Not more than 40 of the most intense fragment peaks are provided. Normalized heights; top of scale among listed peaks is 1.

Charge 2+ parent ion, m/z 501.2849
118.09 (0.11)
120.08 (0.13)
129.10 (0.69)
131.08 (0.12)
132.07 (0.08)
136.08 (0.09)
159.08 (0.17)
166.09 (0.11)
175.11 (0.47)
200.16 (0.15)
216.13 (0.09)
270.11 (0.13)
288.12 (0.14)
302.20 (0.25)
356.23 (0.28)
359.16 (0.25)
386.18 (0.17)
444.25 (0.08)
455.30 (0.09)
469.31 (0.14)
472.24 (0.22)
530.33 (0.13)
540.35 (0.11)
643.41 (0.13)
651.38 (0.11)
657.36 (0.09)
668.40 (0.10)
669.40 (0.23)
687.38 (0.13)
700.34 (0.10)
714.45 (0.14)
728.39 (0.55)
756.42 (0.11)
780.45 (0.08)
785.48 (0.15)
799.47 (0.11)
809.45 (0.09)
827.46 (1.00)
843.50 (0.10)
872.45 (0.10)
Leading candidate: ASEAIKGAVVG (prob. 99%)
PTMs: none
Theoretical neutral mass: 1000.5553 Da
Precursor mass error: -0.1 ppm
Intensity explained: 56%
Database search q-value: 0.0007
Source protein: Stress-70 protein, mitochondrial (HSPA9, P38646)
Protein's organism: Homo sapiens
Observed mass: 1000.555 Da
Residues the ladder does not order: A1-S2, K6-G7, V10-G11
Annotated peaks: y2 = 175.11 | y6 = 530.33 | y7 = 643.41 | y8 = 714.45 | y9 = 843.50 | b2 = 159.08 | b3 = 288.12 | b4 = 359.16 | b5 = 472.24 | b7 = 657.36 | b8 = 728.39 | b9 = 827.46 | b3-H2O = 270.11 | b9-H2O = 809.45 | a2 = 131.08 | a5 = 444.25 | a9 = 799.47 | internal KGAV = 356.23

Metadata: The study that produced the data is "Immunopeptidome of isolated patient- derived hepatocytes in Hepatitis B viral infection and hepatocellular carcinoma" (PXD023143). Species: Homo sapiens. Experimental condition: extract: HLA-I bound peptides (immunoprecipitation). Was there a digestion step? No, the peptides were measured without protease treatment. Measured on Orbitrap Fusion Lumos (HCD).